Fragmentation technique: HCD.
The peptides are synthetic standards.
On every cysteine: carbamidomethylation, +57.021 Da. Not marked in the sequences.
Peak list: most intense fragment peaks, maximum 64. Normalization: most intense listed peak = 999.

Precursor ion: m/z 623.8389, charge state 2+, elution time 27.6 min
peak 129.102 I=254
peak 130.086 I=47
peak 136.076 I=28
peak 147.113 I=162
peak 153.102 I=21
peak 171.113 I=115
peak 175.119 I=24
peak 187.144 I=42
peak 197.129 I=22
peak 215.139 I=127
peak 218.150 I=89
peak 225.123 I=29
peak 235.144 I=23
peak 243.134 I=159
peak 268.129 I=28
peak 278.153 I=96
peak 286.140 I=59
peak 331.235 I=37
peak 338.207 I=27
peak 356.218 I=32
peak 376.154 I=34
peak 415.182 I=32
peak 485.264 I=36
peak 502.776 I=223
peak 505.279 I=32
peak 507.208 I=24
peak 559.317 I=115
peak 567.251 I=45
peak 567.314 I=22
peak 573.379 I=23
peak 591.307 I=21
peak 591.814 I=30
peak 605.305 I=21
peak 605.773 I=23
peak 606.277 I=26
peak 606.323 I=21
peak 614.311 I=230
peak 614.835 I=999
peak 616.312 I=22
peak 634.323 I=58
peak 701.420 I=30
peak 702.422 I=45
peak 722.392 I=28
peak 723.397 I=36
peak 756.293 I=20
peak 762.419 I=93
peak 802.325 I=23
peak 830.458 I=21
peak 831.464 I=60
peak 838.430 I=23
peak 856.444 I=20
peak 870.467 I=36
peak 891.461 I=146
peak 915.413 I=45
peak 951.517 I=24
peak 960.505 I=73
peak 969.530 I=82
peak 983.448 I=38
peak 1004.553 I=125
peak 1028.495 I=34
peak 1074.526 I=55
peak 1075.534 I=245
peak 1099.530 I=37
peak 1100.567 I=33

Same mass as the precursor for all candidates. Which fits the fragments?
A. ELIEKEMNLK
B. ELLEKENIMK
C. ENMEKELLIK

ELLEKENIMK, choice B.

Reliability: 99%
Peak labels:
147.113: y1
278.153: y2
505.279: y4
634.323: y5
762.419: y6
891.461: y7
1004.553: y8
502.776: y8 2+
559.317: y9 2+
243.134: b2
356.218: b3
485.264: b4
856.444: b7
969.530: b8
1100.567: b9
129.102: y1-H2O
130.086: y1-NH3
616.312: y5-H2O
225.123: b2-H2O
338.207: b3-H2O
838.430: b7-H2O
951.517: b8-H2O
215.139: a2
614.835: p-H2O 2+